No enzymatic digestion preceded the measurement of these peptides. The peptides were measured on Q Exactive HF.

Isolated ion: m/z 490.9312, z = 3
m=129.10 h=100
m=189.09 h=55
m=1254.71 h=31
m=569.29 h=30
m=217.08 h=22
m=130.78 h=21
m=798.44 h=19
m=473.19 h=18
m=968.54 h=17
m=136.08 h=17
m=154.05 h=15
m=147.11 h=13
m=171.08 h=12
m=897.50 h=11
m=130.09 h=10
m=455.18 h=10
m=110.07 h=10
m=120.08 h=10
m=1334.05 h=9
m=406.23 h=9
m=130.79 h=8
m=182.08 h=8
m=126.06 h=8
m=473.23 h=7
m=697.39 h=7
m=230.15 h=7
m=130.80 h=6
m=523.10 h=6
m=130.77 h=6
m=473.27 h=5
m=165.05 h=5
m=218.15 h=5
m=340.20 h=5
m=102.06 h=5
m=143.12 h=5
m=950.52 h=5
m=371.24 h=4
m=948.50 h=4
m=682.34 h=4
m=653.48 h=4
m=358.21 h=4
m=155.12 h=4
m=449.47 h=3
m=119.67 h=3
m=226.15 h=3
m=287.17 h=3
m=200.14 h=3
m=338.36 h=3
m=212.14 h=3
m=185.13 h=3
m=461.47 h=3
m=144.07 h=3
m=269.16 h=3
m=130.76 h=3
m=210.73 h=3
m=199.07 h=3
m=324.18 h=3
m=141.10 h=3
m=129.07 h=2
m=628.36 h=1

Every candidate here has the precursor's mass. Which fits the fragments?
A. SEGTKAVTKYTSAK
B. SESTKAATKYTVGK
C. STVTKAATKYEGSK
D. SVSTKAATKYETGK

A; SEGTKAVTKYTSAK.

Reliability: high
Assigned peaks: [(102.06, "immonium E"), (129.10, "y1-H2O"), (130.09, "y1-NH3"), (136.08, "immonium Y"), (147.11, "y1"), (189.09, "a2"), (199.07, "b2-H2O"), (200.14, "y2-H2O"), (212.14, "int TK-H2O"), (217.08, "b2"), (218.15, "y2"), (230.15, "int TK"), (287.17, "y3-H2O"), (358.21, "int GTKA"), (406.23, "y4"), (569.29, "y5"), (697.39, "y6"), (798.44, "y7"), (897.50, "y8"), (968.54, "y9"), (1254.71, "y12")]